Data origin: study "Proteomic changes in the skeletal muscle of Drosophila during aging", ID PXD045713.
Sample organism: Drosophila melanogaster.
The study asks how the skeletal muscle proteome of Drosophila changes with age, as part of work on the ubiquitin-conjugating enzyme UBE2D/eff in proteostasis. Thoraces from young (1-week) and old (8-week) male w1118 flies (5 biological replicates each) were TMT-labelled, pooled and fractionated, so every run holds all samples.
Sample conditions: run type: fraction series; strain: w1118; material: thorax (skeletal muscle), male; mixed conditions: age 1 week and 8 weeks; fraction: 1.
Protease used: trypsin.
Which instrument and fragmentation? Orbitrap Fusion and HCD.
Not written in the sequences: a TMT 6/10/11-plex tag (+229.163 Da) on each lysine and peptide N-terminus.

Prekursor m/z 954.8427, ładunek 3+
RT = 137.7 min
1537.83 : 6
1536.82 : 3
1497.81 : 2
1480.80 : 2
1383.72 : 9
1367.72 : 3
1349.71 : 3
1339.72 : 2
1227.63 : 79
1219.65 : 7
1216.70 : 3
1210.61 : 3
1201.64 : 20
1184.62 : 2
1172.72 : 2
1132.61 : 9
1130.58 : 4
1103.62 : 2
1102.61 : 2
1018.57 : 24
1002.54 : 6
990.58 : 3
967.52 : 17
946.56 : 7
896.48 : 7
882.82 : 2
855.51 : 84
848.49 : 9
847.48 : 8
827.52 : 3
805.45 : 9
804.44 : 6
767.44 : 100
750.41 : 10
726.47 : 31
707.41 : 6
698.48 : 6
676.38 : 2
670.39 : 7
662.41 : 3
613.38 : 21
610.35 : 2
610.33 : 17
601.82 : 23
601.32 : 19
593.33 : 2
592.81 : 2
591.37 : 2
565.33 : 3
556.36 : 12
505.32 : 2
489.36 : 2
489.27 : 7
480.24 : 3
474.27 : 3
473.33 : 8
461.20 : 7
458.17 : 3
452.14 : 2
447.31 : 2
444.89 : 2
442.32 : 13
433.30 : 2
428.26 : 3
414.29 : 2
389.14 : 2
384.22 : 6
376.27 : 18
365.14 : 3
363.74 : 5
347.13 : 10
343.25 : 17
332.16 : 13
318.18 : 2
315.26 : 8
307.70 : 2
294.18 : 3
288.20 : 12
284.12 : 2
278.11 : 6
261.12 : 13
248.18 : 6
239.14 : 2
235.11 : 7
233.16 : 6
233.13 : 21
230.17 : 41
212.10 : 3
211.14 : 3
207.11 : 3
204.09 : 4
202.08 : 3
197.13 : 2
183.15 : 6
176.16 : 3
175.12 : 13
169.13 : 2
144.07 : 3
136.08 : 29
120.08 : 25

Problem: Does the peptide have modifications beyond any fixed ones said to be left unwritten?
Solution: No modifications to list.

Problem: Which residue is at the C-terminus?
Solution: That is arginine (R).

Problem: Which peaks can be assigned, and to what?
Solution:
m/z 120.08: imm. F
m/z 136.08: imm. Y
m/z 169.13: int VP-CO
m/z 175.12: y_1
m/z 197.13: int VP
m/z 202.08: int NS
m/z 207.11: int SF-CO
m/z 230.17: cleaved tag
m/z 233.13: int PY-CO
m/z 235.11: int SF
m/z 261.12: int PY
m/z 278.11: int YN
m/z 288.20: y_2
m/z 294.18: int PPV
m/z 315.26: a_1
m/z 318.18: int FLG
m/z 332.16: int PYA
m/z 343.25: b_1
m/z 347.13: int YNS-H2O
m/z 365.14: int YNS
m/z 384.22: y_7²⁺
m/z 442.32: b_2
m/z 461.20: int PYAE
m/z 474.27: y_4
m/z 480.24: int PPVGE
m/z 556.36: b_3
m/z 593.33: int PPVGEL
m/z 613.38: b_4
m/z 670.39: y_6
m/z 698.48: a_5
m/z 726.47: b_5
m/z 750.41: y_7-NH3
m/z 767.44: y_7
m/z 827.52: a_6
m/z 855.51: b_6
m/z 896.48: y_8
m/z 967.52: y_9
m/z 990.58: a_7
m/z 1018.57: b_7
m/z 1130.58: y_10
m/z 1132.61: b_8
m/z 1201.64: b_9-H2O
m/z 1210.61: y_11-NH3
m/z 1219.65: b_9
m/z 1227.63: y_11
m/z 1383.72: y_13
m/z 1536.82: b_12
m/z 1537.83: b_12 isotope

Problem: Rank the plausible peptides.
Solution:
1. LVNGLEYNSFLGVPYAEPPVGELR - confident

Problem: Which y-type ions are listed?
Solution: y1, y2, y4, y6, y7, y8, y9, y10, y11 and y13.

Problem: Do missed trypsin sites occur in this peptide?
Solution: None.